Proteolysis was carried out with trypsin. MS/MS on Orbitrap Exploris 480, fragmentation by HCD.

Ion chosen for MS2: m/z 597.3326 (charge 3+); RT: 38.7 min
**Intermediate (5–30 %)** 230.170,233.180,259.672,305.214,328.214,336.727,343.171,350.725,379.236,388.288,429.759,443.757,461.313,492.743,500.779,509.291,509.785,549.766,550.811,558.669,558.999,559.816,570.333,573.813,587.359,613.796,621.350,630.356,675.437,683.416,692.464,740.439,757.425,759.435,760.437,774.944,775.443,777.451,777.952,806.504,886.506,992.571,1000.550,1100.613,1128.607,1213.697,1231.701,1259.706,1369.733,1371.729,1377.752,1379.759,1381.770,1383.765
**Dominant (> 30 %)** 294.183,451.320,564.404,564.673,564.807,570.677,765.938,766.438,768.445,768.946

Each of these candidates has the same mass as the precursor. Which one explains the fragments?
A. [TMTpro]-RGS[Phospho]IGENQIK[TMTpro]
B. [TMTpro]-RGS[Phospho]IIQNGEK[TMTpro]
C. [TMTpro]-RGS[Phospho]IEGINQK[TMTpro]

The answer is [TMTpro]-RGS[Phospho]IGENQIK[TMTpro], option A.

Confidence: 0.99
Assigned peaks: 451.320 -> y1, 564.673 -> precursor-H3PO4^3, 294.183 -> b3-H3PO4^2, 564.404 -> y2, 564.807 -> b8-H3PO4^2, 350.725 -> b4-H3PO4^2, 500.779 -> b7-H3PO4^2, 806.504 -> y4, 613.796 -> b8^2, 587.359 -> b3-H3PO4, 443.757 -> b6-H3PO4^2, 1000.550 -> b7-H3PO4, 305.214 -> tag ion, 1128.607 -> b8-H3PO4, 549.766 -> b7^2, 692.464 -> y3, 992.571 -> y6, 675.437 -> y3-NH3, 343.171 -> b3^2, 379.236 -> b5-H3PO4^2, 886.506 -> b6-H3PO4, 492.743 -> b6^2, 621.350 -> b9-H3PO4^2, 259.672 -> b2^2, 1231.701 -> y9-H3PO4, 461.313 -> b1